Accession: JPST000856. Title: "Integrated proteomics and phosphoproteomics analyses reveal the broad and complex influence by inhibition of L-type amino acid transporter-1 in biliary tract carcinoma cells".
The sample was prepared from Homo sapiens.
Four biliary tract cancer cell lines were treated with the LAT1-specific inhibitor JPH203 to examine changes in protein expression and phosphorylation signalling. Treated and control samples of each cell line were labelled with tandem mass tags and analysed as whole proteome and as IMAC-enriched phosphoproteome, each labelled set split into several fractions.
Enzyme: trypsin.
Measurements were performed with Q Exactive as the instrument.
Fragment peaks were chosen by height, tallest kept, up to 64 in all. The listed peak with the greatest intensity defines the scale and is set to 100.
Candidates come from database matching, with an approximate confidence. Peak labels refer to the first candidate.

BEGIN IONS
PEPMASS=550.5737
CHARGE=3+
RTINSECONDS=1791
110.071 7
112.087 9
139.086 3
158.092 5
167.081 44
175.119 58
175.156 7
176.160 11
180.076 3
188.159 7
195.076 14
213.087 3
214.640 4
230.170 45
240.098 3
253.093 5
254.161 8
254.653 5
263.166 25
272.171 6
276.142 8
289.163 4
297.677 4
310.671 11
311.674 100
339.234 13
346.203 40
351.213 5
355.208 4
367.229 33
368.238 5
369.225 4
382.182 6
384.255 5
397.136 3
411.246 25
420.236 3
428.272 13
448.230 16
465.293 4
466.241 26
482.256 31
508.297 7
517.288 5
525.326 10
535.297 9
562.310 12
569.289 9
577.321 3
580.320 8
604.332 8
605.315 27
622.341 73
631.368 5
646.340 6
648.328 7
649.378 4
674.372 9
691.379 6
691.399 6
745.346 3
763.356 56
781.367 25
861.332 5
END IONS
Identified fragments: y1 +R at 175.119; y3 +PR at 428.272; y3^2+ at 214.640; y4 +P at 525.326; y4^2+ at 263.166; b1 +[TMT6plex]-H at 367.229; b2 +D at 482.256; b5 +S[Phospho]PD at 861.332; y1-NH3 at 158.092; y3-NH3 at 411.246; y4-NH3 at 508.297; y4-NH3^2+ at 254.653; y5-H3PO4^2+ at 297.677; y6-H3PO4 at 691.399; y6-H3PO4^2+ at 346.203; b3-H3PO4^2+ at 276.142; b4-H3PO4 at 648.328; b5-H3PO4 at 763.356; b5-H3PO4^2+ at 382.182; a1 at 339.234; int PPR at 351.213; immonium H at 110.071; immonium R-NH3 at 112.087; cleaved tag at 230.170
Proposed peptide: [TMT6plex]-HDS[Phospho]PDPS[Phospho]PPRR (very strong, 99%)
Calculated monoisotopic mass: 1648.6963 Da; Mass error: +1.8 ppm; Cleavages seen: 6 of 10; Source protein: BUD13 homolog (BUD13, Q9BRD0); Precursor neutral mass: 1648.699 Da; Residues the ladder does not order: S3-D5, P6-S7, P9-R10